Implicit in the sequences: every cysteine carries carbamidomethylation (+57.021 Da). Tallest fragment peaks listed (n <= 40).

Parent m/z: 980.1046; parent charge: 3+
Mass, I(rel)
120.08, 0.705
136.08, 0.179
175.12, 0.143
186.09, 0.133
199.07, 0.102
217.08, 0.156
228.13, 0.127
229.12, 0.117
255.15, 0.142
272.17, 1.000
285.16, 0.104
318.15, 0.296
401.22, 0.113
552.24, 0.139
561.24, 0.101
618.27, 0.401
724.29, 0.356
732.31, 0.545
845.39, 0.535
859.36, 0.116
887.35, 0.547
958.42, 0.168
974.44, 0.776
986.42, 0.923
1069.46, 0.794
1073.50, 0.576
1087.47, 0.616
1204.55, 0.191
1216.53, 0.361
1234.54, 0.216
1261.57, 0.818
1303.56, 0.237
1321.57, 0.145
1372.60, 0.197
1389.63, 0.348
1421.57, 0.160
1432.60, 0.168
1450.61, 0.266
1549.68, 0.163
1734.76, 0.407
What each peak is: 175.12 (y1), 272.17 (y2), 401.22 (y3), 561.24 (y4), 618.27 (y5), 732.31 (y6), 845.39 (y7), 974.44 (y8), 1073.50 (y9), 1204.55 (y10), 1261.57 (y11), 1389.63 (y12), 1372.60 (y24²⁺), 552.24 (b5), 724.29 (b7), 887.35 (b8), 986.42 (b9), 1087.47 (b10), 1234.54 (b11), 1321.57 (b12), 1450.61 (b13), 1549.68 (b14), 1734.76 (b16), 255.15 (y2-NH3), 1069.46 (b10-H2O), 1216.53 (b11-H2O), 1303.56 (b12-H2O), 1432.60 (b13-H2O), 859.36 (b16-NH3²⁺), 958.42 (a9), 186.09 (internal-QG), 199.07 (internal-SE-H2O), 217.08 (internal-SE), 228.13 (internal-VQ), 229.12 (internal-EV), 285.16 (internal-VQG), 120.08 (imm F), 136.08 (imm Y)
Match: HGLEDGDYVTFSEVQGMVELNGCEPR
Confidence: very strong
Modified residues: only the fixed ones
Chemical formula: C124H188N34O45S2
Precursor error: +0.4 ppm
Backbone bonds with an ion: 21 of 25
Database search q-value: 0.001
Measured neutral mass: 2937.292 Da
Order not fixed by the main ion series: H1-G2, L3-D5, G6-D7

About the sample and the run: Species listed for the study: Spodoptera frugiperda and Trichoplusia ni. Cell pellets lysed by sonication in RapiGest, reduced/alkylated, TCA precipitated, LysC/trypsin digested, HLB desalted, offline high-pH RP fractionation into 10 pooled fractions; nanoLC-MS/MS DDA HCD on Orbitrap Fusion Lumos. The sample: strain: Sf21; material: cells; extract: tryptic peptides, high pH reversed-phase prefractionated; method: MaxQuant Andromeda peak list, HCD FTMS. Enzyme used for proteolysis: trypsin. Peaks come from MaxQuant's processed lists, in which most multiply charged fragments are given as 1+.